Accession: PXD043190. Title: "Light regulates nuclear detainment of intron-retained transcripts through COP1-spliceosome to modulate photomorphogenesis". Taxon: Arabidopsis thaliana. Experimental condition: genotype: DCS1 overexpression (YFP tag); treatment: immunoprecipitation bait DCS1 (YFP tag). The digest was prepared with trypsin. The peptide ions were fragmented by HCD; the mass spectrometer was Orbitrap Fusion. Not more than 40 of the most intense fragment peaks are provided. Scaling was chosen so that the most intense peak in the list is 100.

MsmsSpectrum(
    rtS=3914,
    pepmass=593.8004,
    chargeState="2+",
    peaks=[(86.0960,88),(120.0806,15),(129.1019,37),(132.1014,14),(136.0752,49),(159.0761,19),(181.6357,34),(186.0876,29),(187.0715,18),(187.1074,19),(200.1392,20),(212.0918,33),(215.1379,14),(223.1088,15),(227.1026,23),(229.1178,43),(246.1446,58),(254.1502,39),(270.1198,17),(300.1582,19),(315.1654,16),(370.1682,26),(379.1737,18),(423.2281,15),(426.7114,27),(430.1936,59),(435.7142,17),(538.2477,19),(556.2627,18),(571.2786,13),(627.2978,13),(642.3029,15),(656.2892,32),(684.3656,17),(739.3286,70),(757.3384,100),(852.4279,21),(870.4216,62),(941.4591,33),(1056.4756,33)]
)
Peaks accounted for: 132.10 (y1); 246.14 (y2); 187.07 (b2); 315.17 (b3); 430.19 (b4); 656.29 (b6); 757.34 (b7); 379.17 (b7++); 870.42 (b8); 435.71 (b8++); 941.46 (b9); 229.12 (y2-NH3); 300.16 (y3-NH3); 739.33 (b7-H2O); 370.17 (b7-H2O++); 426.71 (b8-H2O++); 159.08 (a2); 186.09 (internal AN); 200.14 (internal AK); 215.14 (internal TL); 227.10 (internal PE); 86.10 (immonium L/I)
ID: DAKDPETLANL
Estimated probability: 99%
Modifications: none
Elemental formula: C50H83N13O20
Monoisotopic mass: 1185.5877 Da
Backbone bonds with an ion: 8 of 10
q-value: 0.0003
Observed mass: 1185.586 Da
Cleavage: one end was not made by the enzyme
Stretches of unproven order: D1-A2, P5-E6